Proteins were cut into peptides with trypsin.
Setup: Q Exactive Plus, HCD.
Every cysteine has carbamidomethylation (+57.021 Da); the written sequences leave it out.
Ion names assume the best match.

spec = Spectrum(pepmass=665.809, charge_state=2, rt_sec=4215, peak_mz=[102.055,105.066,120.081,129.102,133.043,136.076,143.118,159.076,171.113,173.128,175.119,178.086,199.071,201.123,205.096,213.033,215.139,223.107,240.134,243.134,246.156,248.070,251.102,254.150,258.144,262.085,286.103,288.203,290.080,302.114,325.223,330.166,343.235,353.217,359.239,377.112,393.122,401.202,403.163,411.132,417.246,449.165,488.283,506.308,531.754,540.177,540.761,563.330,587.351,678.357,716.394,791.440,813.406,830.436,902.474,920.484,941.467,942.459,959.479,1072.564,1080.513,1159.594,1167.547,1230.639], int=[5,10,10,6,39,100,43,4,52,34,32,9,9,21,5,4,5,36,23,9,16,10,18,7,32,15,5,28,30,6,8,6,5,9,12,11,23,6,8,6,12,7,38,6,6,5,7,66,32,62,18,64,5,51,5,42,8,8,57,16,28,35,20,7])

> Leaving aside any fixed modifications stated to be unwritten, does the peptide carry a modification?
None.

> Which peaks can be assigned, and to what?
y1 +R 175.119, y2 +A 246.156, y3 +I 359.239, y4 +F 506.308, y5 +G 563.330, y6 +D 678.357, y7 +L 791.440, y8 +E 920.484, y9 +C 1080.513, y9++ 540.761, y10 +S 1167.547, b2 +YS 251.102, b3 +C 411.132, b4 +E 540.177, y8-H2O 902.474, y9-H2O++ 531.754, b3-H2O 393.122, a2 223.107, internal GF 205.096, internal EL-CO 215.139, internal EL 243.134, internal SC 248.070, internal CE-CO 262.085, internal CE 290.080, internal SCE 377.112, internal CEL 403.163, Imm-E 102.055, Imm-F 120.081, Imm-C(cam) 133.043, Imm-Y 136.076

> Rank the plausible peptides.
1) YSCELDGFIAR (confidence 99%)
Probable second peptide in the scan: VASLENEVAELR, charge 2, m/z 665.35; its peaks: b2 171.113, b3 258.144, y2 288.203, y3 417.246, y4 488.283, y5 587.351, y6 716.394, y7 830.436, y8 959.479, y9 1072.564, y10 1159.594, y11 1230.639